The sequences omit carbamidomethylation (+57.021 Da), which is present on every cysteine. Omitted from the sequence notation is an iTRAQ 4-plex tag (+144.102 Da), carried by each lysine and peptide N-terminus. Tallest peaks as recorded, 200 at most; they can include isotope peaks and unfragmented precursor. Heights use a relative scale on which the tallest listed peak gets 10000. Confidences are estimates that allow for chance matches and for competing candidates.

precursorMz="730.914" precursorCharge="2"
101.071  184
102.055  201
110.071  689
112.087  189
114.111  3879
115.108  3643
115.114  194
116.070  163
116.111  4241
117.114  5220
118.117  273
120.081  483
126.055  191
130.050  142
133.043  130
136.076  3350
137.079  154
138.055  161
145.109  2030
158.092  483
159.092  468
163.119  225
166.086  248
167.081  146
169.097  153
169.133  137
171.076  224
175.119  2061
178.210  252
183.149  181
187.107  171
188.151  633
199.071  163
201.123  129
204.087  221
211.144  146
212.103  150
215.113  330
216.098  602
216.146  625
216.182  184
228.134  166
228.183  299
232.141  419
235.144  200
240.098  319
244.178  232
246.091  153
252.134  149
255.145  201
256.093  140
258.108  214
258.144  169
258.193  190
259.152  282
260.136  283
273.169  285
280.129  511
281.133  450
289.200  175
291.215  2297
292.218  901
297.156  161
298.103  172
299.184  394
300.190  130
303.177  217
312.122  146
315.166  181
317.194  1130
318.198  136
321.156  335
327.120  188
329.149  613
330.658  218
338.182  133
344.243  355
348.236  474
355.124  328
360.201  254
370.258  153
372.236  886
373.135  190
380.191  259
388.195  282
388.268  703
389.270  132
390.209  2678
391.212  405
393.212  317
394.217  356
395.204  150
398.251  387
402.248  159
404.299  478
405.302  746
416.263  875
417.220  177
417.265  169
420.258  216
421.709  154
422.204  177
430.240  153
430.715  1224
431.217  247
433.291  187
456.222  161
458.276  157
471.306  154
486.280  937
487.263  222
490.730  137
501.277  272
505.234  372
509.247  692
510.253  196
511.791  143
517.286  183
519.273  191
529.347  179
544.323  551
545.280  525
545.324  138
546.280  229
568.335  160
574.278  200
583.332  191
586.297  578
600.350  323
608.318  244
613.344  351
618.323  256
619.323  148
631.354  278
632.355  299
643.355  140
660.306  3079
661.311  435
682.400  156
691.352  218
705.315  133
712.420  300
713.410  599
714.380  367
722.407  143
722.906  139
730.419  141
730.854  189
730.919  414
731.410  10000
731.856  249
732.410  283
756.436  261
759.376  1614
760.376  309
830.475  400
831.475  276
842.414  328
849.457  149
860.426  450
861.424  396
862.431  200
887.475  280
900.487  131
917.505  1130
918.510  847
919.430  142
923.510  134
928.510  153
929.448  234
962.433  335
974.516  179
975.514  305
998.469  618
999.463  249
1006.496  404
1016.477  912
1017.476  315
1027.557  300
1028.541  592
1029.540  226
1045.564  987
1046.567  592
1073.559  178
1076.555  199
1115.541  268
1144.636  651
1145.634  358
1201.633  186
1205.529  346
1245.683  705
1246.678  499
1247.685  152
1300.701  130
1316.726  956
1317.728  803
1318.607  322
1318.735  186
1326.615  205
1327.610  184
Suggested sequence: ATVQSVLLDSAGR
Reliability: very high, 99%
PTMs: only the fixed ones
Chemical formula: C59[13C]3H109N18[15N]O21
Theoretical neutral mass: 1459.8116 Da
Explained intensity: 42%
Backbone bonds with an ion: 11 of 12
Protein match: All-trans-retinol 13,14-reductase (Retsat, Q64FW2)
Species: Mus musculus
Measured neutral mass: 1459.813 Da
Order not fixed by the main ion series: V6-L7
Peak annotations: reporter 117.11, reporter 116.11, reporter 114.11, reporter 115.11, y4 390.21, y1 175.12, tag ion 145.11, b2 317.19, y9 917.51, y10 1045.56, b3 416.26, y9 13C 918.51, y12 1245.68, a3 388.27, y11 1144.64, a1 188.15, b1 216.15, int(SAG) 216.10, y10 13C 1046.57, y10-NH3 1028.54, b4 544.32, y12 13C 1246.68, y1-NH3 158.09, y2 232.14, y4 13C 391.21, y8 830.48, b2-H2O 299.18, b3-H2O 398.25, y5 505.23, y7-NH3 714.38, y11 13C 1145.63, b5-H2O 613.34, y2-NH3 215.11, b6-H2O 712.42, y10-H2O 1027.56, b5 631.35, y8 13C 831.48, reporter 13C 118.12, y6 618.32, y10-NH3 13C 1029.54, y3 303.18, reporter 115.11, Imm-R-NH3 112.09, Imm-Q 101.07, int(VQS) 315.17, a2 289.20, b3 13C 417.27, int(VQS-H2O) 297.16, y12 13C2 1247.69, y6 13C 619.32, precursor-NH3++ 722.41, precursor-NH3++ 13C 722.91, b4 13C 545.32, b2 13C 318.20, a3 13C 389.27, y9-NH3 900.49, int(SVL) 300.19

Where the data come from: Organism(s): Mus musculus. Experimental condition: material: sperm; itraq mix: Cmtm4 knockout and wild type. The peptides result from digestion with trypsin. Analysis was carried out on Q Exactive.